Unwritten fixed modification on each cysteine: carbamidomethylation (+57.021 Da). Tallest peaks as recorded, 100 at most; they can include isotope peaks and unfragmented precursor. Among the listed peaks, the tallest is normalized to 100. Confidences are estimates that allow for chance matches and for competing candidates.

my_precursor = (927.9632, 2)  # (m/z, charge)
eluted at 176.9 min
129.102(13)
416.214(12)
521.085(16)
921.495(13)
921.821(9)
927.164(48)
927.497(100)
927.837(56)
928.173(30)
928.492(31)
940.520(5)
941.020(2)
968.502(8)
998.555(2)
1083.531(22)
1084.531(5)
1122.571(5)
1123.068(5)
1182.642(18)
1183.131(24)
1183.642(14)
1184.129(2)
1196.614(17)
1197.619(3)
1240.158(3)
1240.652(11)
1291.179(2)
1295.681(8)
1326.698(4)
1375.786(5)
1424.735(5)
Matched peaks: y7 (968.50), y8 (1083.53), y8 isotope (1084.53), y9 (1196.61), y9 isotope (1197.62), y10 (1295.68), y11 (1424.74)
Suggested sequence: EMGLEVIDWQQHTLR
Certainty: 65%
Also possible: EMGLEVLDWQQHTLR - 25%
These differ only by I and L, which have the same mass.

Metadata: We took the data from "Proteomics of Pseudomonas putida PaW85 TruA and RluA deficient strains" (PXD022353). The origin of the sample is Pseudomonas putida KT2440. The sample: strain: PaW85 (KT2440 isogenic); material: whole cells; genotype: wild type; medium: M9 glucose + casamino acids; time: mid-log phase. Protease used: trypsin. Run on LTQ Orbitrap XL.